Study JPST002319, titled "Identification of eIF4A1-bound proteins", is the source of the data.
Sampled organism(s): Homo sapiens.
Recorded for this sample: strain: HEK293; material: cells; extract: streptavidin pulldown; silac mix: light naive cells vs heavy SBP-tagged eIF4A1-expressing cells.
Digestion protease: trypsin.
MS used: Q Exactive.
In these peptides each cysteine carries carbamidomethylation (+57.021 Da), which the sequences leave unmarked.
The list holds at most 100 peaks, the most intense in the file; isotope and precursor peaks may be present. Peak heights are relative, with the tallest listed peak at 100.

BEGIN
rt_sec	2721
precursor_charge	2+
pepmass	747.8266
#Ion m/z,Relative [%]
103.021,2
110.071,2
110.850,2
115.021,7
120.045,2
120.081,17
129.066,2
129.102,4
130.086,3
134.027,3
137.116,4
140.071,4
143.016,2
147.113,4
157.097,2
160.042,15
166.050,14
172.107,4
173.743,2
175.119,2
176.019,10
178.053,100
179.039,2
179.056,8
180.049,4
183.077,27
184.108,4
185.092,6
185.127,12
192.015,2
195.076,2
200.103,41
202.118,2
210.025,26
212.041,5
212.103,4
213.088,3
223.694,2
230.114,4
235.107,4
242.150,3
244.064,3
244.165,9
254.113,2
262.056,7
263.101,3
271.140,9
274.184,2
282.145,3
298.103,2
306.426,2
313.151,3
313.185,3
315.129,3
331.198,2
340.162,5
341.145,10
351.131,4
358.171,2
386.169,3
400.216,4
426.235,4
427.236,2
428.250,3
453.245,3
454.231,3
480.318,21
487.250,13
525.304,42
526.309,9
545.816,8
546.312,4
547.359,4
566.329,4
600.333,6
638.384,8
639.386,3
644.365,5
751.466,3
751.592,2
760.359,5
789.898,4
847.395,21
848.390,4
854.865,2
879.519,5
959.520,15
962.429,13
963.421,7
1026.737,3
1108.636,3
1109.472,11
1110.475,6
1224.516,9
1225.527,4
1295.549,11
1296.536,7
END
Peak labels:
  185.127 y1
  313.185 y2
  400.216 y3
  487.250 y4
  600.333 y5
  760.359 y6
  847.395 y7
  962.429 y8
  1224.516 y10
  1295.549 y11
  200.103 b2
  271.140 b3
  386.169 b4
  183.077 b2-17
  254.113 b3-17
  172.107 a2
  358.171 a4
  315.129 int QAD
  120.081 immonium F
  1225.527 y10+i
Candidate sequences:
1. AQADFDSCISSQR(+10) (99%)
PTMs: a heavy SILAC label on R13
Calculated mass: 1493.6444 Da
Mass error: -3.9 ppm
Bond coverage: 11 of 12
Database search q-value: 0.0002
Taxon: Homo sapiens